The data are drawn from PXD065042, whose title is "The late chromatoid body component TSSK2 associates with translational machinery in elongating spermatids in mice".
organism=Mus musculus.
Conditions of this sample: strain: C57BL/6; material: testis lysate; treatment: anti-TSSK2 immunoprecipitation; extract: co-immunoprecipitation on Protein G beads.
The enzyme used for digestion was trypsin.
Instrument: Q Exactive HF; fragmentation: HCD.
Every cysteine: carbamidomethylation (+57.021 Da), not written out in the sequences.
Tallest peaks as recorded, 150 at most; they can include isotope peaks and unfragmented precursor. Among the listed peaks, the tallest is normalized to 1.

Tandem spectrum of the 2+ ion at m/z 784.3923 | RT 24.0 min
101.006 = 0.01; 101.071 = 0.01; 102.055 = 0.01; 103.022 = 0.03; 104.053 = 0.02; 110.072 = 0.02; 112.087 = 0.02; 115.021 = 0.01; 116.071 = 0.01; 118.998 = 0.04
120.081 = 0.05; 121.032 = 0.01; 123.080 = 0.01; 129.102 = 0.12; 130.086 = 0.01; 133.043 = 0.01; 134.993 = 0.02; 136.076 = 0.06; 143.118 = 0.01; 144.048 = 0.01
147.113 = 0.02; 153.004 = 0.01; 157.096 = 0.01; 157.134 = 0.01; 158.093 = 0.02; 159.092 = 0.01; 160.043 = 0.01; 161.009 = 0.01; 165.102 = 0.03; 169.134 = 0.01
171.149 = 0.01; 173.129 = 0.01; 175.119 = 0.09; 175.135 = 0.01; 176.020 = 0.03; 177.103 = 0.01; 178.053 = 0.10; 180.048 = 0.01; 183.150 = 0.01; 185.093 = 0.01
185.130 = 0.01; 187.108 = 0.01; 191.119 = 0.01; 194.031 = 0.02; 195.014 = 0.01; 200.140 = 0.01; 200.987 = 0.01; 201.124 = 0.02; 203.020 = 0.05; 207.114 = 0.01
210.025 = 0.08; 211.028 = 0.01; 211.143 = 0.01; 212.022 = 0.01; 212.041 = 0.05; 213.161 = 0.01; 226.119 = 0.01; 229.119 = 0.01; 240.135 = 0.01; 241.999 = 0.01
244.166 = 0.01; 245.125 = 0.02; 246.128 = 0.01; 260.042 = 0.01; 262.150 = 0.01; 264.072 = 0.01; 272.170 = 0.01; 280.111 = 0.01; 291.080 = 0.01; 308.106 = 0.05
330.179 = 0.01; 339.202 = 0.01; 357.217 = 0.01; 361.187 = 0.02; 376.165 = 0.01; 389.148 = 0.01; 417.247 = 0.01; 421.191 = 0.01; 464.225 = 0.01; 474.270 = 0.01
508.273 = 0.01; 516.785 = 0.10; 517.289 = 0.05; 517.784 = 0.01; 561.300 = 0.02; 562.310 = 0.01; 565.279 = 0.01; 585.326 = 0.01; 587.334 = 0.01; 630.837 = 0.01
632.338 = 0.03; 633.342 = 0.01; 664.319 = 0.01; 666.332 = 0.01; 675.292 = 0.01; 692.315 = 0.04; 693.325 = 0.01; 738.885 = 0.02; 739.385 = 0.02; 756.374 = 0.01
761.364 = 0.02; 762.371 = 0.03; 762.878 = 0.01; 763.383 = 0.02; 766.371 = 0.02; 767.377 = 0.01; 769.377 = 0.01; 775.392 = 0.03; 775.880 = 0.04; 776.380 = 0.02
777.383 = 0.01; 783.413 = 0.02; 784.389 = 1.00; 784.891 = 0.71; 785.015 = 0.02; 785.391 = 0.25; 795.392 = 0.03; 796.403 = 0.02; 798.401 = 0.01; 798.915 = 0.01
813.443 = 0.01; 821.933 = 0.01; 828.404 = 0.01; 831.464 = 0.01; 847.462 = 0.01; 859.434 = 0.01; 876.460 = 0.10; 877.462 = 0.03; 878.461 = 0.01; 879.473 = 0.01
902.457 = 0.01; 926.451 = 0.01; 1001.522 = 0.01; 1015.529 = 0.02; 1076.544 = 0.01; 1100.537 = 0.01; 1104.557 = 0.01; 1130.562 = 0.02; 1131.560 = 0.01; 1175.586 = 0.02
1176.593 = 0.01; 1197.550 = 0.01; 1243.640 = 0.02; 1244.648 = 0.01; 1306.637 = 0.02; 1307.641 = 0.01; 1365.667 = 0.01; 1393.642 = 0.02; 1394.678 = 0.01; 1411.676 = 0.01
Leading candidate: FCLDRPLTTAMSR
P(correct): 0.99
Also possible: none in contention
Chemical formula: C66H110N20O20S2
Theoretical neutral mass: 1566.7647 Da
Precursor error: +3.4 ppm
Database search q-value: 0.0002
Organism: Mus musculus
Neutral mass: 1566.770 Da
Peak annotations: 175.119: y1, 262.150: y2, 464.225: y4, 565.279: y5, 666.332: y6, 876.460: y8, 516.785: y9++, 630.837: y11++, 308.106: b2, 421.191: b3, 692.315: b5, 902.457: b7, 1104.557: b9, 1175.586: b10, 1306.637: b11, 1393.642: b12, 158.093: y1-NH3, 245.125: y2-NH3, 376.165: y3-NH3, 762.371: y7-NH3, 859.434: y8-NH3, 1015.529: y9-NH3, 508.273: y9-NH3++, 1130.562: y10-NH3, 1243.640: y11-NH3, 675.292: b5-NH3, 280.111: a2, 664.319: a5, 1365.667: a12, 775.392: prec-H2O++, 775.880: prec-NH3++, 784.389: prec++, 389.148: int. CLD, 104.053: immonium M, 112.087: immonium R-NH3, 120.081: immonium F, 133.043: immonium C(cam), 246.128: y2-NH3 isotope, 517.289: y9++ isotope, 693.325: b5 isotope, 776.380: prec-NH3++ isotope, 784.891: prec++ isotope, 785.391: prec++ 2nd isotope, 877.462: y8 isotope, 878.461: y8 2nd isotope, 1131.560: y10-NH3 isotope, 1176.593: b10 isotope, 1244.648: y11-NH3 isotope, 1307.641: b11 isotope